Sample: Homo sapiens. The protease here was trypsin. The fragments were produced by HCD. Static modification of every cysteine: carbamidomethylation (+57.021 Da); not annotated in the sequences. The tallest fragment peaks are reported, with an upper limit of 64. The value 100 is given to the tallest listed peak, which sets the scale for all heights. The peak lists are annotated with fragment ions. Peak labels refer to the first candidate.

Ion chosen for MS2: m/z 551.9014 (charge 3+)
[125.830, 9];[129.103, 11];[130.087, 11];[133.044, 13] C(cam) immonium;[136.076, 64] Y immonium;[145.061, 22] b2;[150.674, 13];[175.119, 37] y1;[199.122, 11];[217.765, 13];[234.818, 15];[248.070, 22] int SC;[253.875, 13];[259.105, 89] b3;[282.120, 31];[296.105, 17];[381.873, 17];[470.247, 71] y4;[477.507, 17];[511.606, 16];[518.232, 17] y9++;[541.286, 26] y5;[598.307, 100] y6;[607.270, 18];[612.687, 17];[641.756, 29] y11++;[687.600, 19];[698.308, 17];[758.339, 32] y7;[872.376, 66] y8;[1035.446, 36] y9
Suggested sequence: SGNLSCYNCGATGHR (0.99)
Molecular formula: C64H100N24O24S2; Calculated mass: 1652.6784 Da; Precursor error: +2.4 ppm; From protein: Zinc finger CCHC domain-containing protein 14 (ZCCHC14, Q8WYQ9); Location: 903-917; Protein's organism: Homo sapiens; Precursor neutral mass: 1652.682 Da